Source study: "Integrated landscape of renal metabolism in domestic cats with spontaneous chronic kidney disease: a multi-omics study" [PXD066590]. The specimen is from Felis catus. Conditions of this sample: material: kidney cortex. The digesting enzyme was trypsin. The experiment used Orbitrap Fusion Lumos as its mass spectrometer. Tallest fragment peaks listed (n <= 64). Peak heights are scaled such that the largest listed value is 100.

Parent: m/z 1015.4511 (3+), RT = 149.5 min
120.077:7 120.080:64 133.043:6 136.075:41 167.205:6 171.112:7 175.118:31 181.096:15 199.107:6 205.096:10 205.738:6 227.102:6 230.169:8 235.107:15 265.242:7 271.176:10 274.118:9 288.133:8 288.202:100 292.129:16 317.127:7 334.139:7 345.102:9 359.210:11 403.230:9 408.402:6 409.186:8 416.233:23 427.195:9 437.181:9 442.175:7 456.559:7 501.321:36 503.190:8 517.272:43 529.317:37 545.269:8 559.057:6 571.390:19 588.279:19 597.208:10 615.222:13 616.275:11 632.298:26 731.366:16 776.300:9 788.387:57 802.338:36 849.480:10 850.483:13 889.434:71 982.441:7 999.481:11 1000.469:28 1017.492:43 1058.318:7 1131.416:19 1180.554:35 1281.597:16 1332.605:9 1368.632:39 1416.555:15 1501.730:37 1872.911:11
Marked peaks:
120.080	immonium F
133.043	immonium C(cam)
136.075	immonium Y
171.112	internal-VA
175.118	y1+
181.096	internal-PT-H2O
199.107	internal-PT
205.096	b2+
271.176	y2-NH3+
274.118	b3-H2O+
288.202	y2+
292.129	b3+
317.127	internal-C[Carbamidomethyl]GV
334.139	internal-ADF
345.102	internal-DND
403.230	y3+
437.181	b4-H2O+
517.272	y4+
597.208	b5-H2O+
615.222	b5+
616.275	internal-PTTC[Carbamidomethyl]GV
632.298	y5+
731.366	y6+
788.387	y7+
889.434	y8+
999.481	y9-H2O+
1000.469	y9-NH3+
1017.492	y9+
1131.416	b10+
1180.554	y10+
1281.597	y11+
1368.632	y12+
1416.555	b13+
Possible peptides:
  FGSYC[Carbamidomethyl]PTTC[Carbamidomethyl]GVADFLSTYQTGVDNDLR	99%
PTMs: carbamidomethylation on C5 and carbamidomethylation on C9 | Formula: C131H194N34O46S2 | Precursor error: -0.4 ppm | Intensity explained: 66% | Cleavages seen: 17 of 26 | Precursor neutral mass: 3043.331 Da | Order not shown by the fragments: F1-G2, Y4-C5, P6-G10, V11-D13, F14-L15